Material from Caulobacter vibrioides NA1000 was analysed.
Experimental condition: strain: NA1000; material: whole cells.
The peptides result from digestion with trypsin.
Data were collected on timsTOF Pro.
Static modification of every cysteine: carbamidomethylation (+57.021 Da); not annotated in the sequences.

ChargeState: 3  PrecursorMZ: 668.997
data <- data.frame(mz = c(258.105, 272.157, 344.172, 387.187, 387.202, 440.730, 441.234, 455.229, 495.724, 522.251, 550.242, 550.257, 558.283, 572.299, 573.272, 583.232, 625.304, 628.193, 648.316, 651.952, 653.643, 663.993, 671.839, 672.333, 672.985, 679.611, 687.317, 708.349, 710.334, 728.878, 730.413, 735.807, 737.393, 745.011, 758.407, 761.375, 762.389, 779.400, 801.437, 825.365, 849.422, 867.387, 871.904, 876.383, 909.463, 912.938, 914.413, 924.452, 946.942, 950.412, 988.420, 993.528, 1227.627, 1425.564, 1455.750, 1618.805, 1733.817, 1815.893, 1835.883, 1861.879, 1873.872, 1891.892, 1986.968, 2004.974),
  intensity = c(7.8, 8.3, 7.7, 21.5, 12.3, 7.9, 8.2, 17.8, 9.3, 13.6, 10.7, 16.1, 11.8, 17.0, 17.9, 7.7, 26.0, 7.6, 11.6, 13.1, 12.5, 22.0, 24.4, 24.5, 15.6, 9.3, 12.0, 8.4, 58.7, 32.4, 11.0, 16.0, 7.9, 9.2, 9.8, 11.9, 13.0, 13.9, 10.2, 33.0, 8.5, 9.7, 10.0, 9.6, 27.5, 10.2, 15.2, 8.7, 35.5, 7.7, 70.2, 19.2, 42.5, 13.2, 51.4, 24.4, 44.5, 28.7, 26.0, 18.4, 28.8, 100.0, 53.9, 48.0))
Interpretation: LGTDYLDLYQLHWPDR (firm, 99%)
Elemental formula: C93H133N23O27
Theoretical neutral mass: 2003.9741 Da
Protein match: Tas protein (CCNA_03777, A0A0H3CEA3)
Location: 126-141
Observed mass: 2003.969 Da
Order not fixed by the main ion series: G2-T3, L8-L11, P14-R16
Identified fragments:
ion	m/z
b3+	272.157
b4+	387.187
y3+	387.202
b5+	550.257
y4+	573.272
y10++	671.839
b12-NH3++	708.349
y5+	710.334
b14-H2O++	849.422
y9+	1227.627
y11+	1455.750
b13+	1618.805
y13+	1733.817
y15-H2O+	1873.872
y15+	1891.892
precursor+	2004.974